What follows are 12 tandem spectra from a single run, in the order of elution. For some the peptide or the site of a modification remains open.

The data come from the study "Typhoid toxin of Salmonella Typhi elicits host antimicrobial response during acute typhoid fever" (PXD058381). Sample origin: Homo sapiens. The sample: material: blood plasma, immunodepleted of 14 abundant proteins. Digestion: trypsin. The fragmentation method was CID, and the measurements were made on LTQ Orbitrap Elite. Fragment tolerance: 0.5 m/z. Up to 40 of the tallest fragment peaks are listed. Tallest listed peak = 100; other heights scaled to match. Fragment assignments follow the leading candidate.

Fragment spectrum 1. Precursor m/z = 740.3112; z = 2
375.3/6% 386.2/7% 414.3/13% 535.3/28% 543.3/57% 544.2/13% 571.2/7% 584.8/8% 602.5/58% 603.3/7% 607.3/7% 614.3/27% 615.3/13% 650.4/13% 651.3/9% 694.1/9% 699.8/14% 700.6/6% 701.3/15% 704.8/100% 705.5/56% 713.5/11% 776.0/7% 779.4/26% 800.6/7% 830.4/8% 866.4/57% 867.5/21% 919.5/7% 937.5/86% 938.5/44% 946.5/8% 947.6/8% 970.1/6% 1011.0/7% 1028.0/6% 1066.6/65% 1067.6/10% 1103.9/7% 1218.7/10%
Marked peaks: 375.3 -> y3 +ISR | 535.3 -> y4 +C(+57.02) | 650.4 -> y5 +D | 779.4 -> y6 +E | 866.4 -> y7 +S | 937.5 -> y8 +A | 1066.6 -> y9 +E | 602.5 -> y10^2 +H | 414.3 -> b3 +(+27.99)-TFH | 543.3 -> b4 +E | 614.3 -> b5 +A | 701.3 -> b6 +S | 830.4 -> b7 +E | 1218.7 -> b10 +DC(+57.02)I | 919.5 -> y8-18 | 386.2 -> a3 | 544.2 -> b4 13C | 615.3 -> b5 13C | 867.5 -> y7 13C | 938.5 -> y8 13C | 1067.6 -> y9 13C
First choice: (+27.99)-TFHEASEDC(+57.02)ISR 0.85
Molecular formula: C60H90N18O24S | Explained intensity: 67% | Bonds covered: 9 of 11 | Source protein: Tetranectin (CLEC3B, P05452) | Taxon: Homo sapiens

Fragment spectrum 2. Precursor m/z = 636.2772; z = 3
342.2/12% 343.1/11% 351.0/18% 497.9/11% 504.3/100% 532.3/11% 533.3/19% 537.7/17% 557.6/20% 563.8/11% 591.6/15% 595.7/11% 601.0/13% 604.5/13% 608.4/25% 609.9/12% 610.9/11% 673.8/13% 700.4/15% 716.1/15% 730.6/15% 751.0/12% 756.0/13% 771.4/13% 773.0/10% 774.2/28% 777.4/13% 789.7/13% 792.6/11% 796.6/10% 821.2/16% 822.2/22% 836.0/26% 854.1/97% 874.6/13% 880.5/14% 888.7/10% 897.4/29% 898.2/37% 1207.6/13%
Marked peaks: 532.3 -> y4 | 700.4 -> y6 +PA | 351.0 -> y6^2 | 771.4 -> y7 +A | 591.6 -> y10^2 +HWS | 730.6 -> y12^2 +YS(+27.99) | 774.2 -> y13^2 +S | 854.1 -> y14^2 +C(+57.02) | 897.4 -> y15^2 +S | 1207.6 -> b10 | 604.5 -> b10^2
First choice: LSC(+57.02)SYS(+27.99)HWSAPAPQC(+57.02)K 0.45 / LSC(+57.02)S(+27.99)YSHWSAPAPQC(+57.02)K 0.30 / LSC(+57.02)SYSHWS(+27.99)APAPQC(+57.02)K 0.15
Source protein: C4b-binding protein alpha chain (C4BPA, P04003) | Taxon: Homo sapiens

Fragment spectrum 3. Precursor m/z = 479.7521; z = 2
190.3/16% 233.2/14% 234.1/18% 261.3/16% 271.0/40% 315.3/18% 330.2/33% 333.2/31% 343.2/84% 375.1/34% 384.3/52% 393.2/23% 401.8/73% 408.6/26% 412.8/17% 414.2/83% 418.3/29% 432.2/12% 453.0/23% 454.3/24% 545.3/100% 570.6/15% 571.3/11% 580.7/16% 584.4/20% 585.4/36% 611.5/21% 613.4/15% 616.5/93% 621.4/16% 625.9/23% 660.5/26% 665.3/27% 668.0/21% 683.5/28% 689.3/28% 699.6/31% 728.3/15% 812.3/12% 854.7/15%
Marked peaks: 375.1 -> y3 +VEK | 545.3 -> y5 +GL | 616.5 -> y6 +A | 401.8 -> y7^2 +W | 343.2 -> b2 +(+27.99)-QW | 414.2 -> b3 +A | 584.4 -> b5 +GL | 683.5 -> b6 +V | 812.3 -> b7 +E | 454.3 -> b4-17 | 665.3 -> b6-18 | 315.3 -> a2
First choice: (+27.99)-QWAGLVEK 0.90
Molecular formula: C44H67N11O13 | Explained intensity: 48% | Bonds covered: 6 of 7 | Source protein: Apolipoprotein E (APOE, P02649) | Taxon: Homo sapiens

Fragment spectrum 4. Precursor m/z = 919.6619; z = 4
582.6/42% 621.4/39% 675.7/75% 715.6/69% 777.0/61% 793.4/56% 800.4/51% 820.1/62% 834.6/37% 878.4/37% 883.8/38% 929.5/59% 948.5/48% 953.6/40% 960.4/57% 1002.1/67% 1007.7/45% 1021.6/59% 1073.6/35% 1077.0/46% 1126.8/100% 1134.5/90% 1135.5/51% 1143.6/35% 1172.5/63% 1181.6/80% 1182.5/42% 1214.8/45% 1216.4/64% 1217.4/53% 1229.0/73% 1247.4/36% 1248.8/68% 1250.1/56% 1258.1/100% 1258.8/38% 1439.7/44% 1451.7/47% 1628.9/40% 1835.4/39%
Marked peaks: none made
First choice: none found

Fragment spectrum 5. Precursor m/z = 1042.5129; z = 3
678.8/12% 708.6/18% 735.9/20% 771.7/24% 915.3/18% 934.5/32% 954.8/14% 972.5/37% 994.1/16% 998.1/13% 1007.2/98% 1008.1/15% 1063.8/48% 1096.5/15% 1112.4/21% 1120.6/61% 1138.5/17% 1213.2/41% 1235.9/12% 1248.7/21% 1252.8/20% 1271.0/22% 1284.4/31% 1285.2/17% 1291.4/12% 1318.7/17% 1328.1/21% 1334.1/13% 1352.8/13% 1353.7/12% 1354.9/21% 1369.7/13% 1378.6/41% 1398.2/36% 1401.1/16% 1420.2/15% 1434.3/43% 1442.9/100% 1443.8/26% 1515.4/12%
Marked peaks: 708.6 -> y6 | 735.9 -> y13^2 | 771.7 -> y14^2 +A | 1007.2 -> y18^2 | 1063.8 -> y19^2 +L | 1120.6 -> y20^2 +L | 1213.2 -> y21^2 +W | 1328.1 -> y23^2 +S(+27.99)N | 1378.6 -> y24^2 +T | 1442.9 -> y25^2 +E | 998.1 -> y18-18^2 | 1318.7 -> y23-18^2 | 1096.5 -> b9-17
First choice: LQETS(+27.99)NWLLSQQQADGSFQDLSPVIHR 0.25 / (+27.99)-LQETSNWLLSQQQADGSFQDLSPVIHR 0.05 / LQET(+27.99)SNWLLSQQQADGSFQDLSPVIHR 0.05

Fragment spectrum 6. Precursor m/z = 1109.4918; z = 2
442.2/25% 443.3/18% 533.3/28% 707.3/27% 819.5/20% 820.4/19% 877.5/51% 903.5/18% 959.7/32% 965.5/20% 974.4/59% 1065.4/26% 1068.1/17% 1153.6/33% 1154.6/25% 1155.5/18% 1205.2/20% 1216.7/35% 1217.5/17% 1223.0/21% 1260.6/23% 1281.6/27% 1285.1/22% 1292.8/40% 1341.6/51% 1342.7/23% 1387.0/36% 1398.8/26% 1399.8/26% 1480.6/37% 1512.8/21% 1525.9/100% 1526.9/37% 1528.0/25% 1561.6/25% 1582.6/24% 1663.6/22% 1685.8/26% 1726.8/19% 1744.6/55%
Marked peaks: 707.3 -> y6 | 877.5 -> y8 +GI | 1153.6 -> y10 +FE | 1281.6 -> y11 +K | 1525.9 -> y13 +PF | 1685.8 -> y14 +C(+57.02) | 533.3 -> b4 | 1065.4 -> b8 | 1341.6 -> b10 +FE | 1398.8 -> b11 +G | 1582.6 -> b13 +IA | 1154.6 -> y10 13C | 1342.7 -> b10 13C | 1399.8 -> b11 13C | 1526.9 -> y13 13C
First choice: (+27.99)-C(+57.02)LC(+57.02)AC(+57.02)PFKFEGIAC(+57.02)EISK 0.35

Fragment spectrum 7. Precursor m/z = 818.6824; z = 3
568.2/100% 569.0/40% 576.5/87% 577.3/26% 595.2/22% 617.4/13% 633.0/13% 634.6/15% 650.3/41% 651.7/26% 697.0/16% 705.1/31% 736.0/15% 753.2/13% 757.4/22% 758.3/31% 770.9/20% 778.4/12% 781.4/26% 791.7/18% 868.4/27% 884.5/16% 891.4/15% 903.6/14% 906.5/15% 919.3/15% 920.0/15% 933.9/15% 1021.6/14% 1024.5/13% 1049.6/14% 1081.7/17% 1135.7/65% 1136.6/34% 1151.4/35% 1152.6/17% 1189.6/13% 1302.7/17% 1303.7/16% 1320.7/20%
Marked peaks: 650.3 -> y5 | 781.4 -> y6 +M | 868.4 -> y7 +S | 1135.7 -> y10 +PGL | 697.0 -> y13^2 +GSL | 1021.6 -> y9-17 | 1136.6 -> y10 13C
First choice: M(+15.99)YSVN(-17.03)GYTFGSLPGLSMC(+57.02)AEDR 0.30 / MYSVN(-17.03)GYTFGSLPGLSM(+15.99)C(+57.02)AEDR 0.05

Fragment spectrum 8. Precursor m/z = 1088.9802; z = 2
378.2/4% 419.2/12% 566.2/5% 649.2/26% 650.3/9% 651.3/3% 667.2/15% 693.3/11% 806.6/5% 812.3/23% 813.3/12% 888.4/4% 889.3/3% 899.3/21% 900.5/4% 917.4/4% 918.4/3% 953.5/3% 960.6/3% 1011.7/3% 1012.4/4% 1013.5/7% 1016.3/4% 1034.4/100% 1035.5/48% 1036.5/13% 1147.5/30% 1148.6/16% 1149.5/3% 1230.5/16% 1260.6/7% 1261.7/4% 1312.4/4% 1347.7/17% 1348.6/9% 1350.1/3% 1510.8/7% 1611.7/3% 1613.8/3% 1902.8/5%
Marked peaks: 693.3 -> y5 | 1034.4 -> y8 +PED | 1147.5 -> y9 +L | 1260.6 -> y10 +L | 1347.7 -> y11 +S | 1510.8 -> y12 +Y | 1611.7 -> y13 +T | 806.6 -> y13^2 | 953.5 -> y15^2 +FF | 419.2 -> b3 +C(+39.99)QF | 566.2 -> b4 +F | 667.2 -> b5 +T | 917.4 -> b7 +YS | 649.2 -> b5-18 | 812.3 -> b6-18 | 899.3 -> b7-18 | 1012.4 -> b8-18 | 1013.5 -> b8-17 | 1035.5 -> y8 13C | 1148.6 -> y9 13C | 1261.7 -> y10 13C | 1348.6 -> y11 13C
First choice: C(+39.99)QFFTYSLLPEDC(+57.02)KEEK 0.75

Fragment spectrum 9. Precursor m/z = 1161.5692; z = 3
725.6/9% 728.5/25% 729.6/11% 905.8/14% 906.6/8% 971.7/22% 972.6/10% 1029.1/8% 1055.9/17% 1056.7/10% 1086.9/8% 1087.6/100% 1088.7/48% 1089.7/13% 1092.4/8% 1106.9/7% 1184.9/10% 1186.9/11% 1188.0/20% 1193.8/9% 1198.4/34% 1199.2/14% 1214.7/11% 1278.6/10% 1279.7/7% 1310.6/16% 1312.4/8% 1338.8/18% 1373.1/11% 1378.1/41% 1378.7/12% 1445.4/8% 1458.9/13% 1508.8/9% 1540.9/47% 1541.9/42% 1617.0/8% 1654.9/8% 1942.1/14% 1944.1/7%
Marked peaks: 728.5 -> y7 | 1087.6 -> y10 +PFD | 1186.9 -> y11 +V | 1373.1 -> y12 +W | 1540.9 -> y14 +PA | 1086.9 -> y19^2 | 1310.6 -> b10 | 1942.1 -> b15 | 971.7 -> b15^2 | 1055.9 -> b17^2 +PA | 1198.4 -> b19^2 +WV | 1378.1 -> b22^2 +PFD | 1088.7 -> y10 13C | 1541.9 -> y14 13C
First choice: YYYDGKDYIEFNKEIPAWVPFDPAAQITK at M+1 0.55 / YYYDGKDYIEFN(+0.98)KEIPAWVPFDPAAQITK 0.25
Source protein: Zinc-alpha-2-glycoprotein (AZGP1, P25311) | Taxon: Homo sapiens

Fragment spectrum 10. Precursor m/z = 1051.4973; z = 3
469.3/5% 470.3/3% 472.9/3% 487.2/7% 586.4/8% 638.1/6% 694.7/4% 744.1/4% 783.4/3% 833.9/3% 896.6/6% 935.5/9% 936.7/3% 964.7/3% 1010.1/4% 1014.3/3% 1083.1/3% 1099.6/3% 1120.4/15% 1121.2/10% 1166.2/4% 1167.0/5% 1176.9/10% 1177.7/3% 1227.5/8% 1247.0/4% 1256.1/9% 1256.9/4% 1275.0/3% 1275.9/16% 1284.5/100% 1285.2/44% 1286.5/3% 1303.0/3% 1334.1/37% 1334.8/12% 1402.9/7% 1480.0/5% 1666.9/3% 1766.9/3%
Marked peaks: 472.9 -> y9^2 | 638.1 -> y12^2 +WGS | 694.7 -> y13^2 +L | 744.1 -> y14^2 +V | 1120.4 -> y20^2 | 1176.9 -> y21^2 +L | 1227.5 -> y22^2 +T | 1256.1 -> y23^2 +G | 1284.5 -> y24^2 +G | 1334.1 -> y25^2 +V | 935.5 -> y26^3 +H | 487.2 -> b4 | 586.4 -> b5 +V | 1099.6 -> b11 | 1666.9 -> b15 | 833.9 -> b15^2 | 469.3 -> b4-18 | 783.4 -> b8-18 | 896.6 -> b9-18
First choice: (+27.99)-FSSHVGGTLGQFYQEVLWGSPAASDDGRR 0.35

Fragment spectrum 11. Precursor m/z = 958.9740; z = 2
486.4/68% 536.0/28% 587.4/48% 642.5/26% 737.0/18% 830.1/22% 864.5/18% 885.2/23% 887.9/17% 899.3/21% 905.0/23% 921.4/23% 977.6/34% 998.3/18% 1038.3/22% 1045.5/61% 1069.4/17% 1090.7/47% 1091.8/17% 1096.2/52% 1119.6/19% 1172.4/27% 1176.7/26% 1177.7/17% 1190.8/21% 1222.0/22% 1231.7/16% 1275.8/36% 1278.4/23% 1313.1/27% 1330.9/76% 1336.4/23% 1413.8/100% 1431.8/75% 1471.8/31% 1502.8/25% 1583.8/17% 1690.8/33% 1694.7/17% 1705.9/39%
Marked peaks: none made
First choice: no reliable match

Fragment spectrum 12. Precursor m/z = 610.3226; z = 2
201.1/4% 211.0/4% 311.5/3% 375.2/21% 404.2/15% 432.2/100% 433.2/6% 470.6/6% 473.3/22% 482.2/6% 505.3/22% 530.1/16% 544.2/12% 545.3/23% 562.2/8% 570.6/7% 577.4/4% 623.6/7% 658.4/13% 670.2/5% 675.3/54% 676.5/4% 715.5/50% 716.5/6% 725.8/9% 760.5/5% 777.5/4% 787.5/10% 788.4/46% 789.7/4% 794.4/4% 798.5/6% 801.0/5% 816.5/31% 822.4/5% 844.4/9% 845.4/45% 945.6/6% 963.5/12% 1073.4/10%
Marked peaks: 375.2 -> y3 +PMK | 432.2 -> y4 +G | 545.3 -> y5 +I | 658.4 -> y6 +L | 715.5 -> y7 +G | 816.5 -> y8 +T | 963.5 -> y9 +F | 482.2 -> y9^2 | 404.2 -> b3 +(+27.99)-DIF | 505.3 -> b4 +T | 562.2 -> b5 +G | 675.3 -> b6 +L | 788.4 -> b7 +I | 845.4 -> b8 +G | 1073.4 -> b10 +PM | 798.5 -> y8-18 | 945.6 -> y9-18 | 473.3 -> y9-18^2 | 544.2 -> b5-18 | 433.2 -> y4 13C | 676.5 -> b6 13C | 716.5 -> y7 13C
First choice: (+27.99)-DIFTGLIGPMK 0.90
Molecular formula: C56H90N12O16S | Explained intensity: 83% | Bonds covered: 8 of 10 | Source protein: Ceruloplasmin (CP, P00450) | Taxon: Homo sapiens